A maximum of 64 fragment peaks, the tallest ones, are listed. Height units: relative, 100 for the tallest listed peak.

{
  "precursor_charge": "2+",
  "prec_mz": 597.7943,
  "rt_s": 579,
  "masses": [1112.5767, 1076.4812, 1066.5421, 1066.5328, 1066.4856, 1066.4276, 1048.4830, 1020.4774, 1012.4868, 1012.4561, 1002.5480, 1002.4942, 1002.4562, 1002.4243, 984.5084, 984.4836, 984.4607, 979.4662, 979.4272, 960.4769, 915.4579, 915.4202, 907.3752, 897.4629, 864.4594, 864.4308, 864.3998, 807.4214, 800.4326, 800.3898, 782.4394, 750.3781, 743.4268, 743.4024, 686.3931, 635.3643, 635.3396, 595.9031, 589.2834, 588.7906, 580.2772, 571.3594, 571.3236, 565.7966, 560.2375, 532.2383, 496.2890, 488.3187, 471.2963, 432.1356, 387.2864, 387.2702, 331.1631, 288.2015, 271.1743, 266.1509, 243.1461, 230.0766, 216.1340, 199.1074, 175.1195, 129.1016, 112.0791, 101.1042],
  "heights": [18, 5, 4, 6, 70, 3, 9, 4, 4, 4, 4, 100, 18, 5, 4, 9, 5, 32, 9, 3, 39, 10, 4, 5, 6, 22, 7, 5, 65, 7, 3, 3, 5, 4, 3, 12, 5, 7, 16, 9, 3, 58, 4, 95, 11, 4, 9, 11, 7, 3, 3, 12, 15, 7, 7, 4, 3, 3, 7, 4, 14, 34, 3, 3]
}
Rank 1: KSDGGDM[Oxidation]TVIR (99%)
Monoisotopic mass: 1193.5710 Da; Error: +2.5 ppm; Intensity explained: 76%; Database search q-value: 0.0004; Neutral mass: 1193.574 Da; Order not fixed by the main ion series: none
Peak assignments: 175.12 y1, 288.20 y2, 387.27 y3, 488.32 y4, 635.36 y5, 750.38 y6, 864.43 y8, 979.47 y9, 1066.49 y10, 216.13 b2, 331.16 b3, 560.24 b6, 907.38 b9, 1020.48 b10, 271.17 y2-17, 471.30 y4-17, 571.36 y5-64, 743.40 y7-64, 800.43 y8-64, 915.46 y9-64, 1002.49 y10-64, 1048.48 y10-18, 199.11 b2-17, 1002.46 b10-18, 532.24 a6, 565.80 precursor-64(2+), 588.79 precursor-18(2+), 589.28 precursor-17(2+), 230.08 int DGG

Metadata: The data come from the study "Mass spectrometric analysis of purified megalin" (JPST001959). This sample is of Rattus rattus origin. Conditions of this sample: extract: purified megalin with co-purified proteins. Digestion was done with trypsin. Acquisition was done on TripleTOF 5600.